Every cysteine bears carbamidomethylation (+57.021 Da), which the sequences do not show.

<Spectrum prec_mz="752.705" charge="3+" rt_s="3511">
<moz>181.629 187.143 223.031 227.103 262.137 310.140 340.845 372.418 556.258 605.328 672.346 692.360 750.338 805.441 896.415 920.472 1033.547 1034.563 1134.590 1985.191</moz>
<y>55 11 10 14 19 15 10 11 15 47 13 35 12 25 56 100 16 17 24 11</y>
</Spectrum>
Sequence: VNDKYEFPETIDLSPFVDK
Chance of being right: 0.90
Mods: none; Elemental formula: C104H154N22O34; Matched intensity: 71%; Backbone bonds with an ion: 8 of 18; Observed mass: 2255.093 Da; Order not shown by the fragments: V1-F7, P8-E9, P15-V17, D18-K19
Fragment matches: 227.103 = internal-PE, 262.137 = y2, 556.258 = internal-PETID, 605.328 = y5, 672.346 = y12-NH3(2+), 692.360 = y6, 805.441 = y7, 896.415 = b7, 920.472 = y8, 1033.547 = y9, 1134.590 = y10

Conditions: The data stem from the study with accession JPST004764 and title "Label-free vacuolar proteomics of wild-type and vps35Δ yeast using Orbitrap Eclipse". The sample under study is from Saccharomyces cerevisiae. Sample conditions: strain: BY4741; material: isolated vacuoles; genotype: vps35 deletion; time: stationary phase. Protein digestion was performed with trypsin. Acquisition details: instrument Orbitrap Eclipse, fragmentation HCD.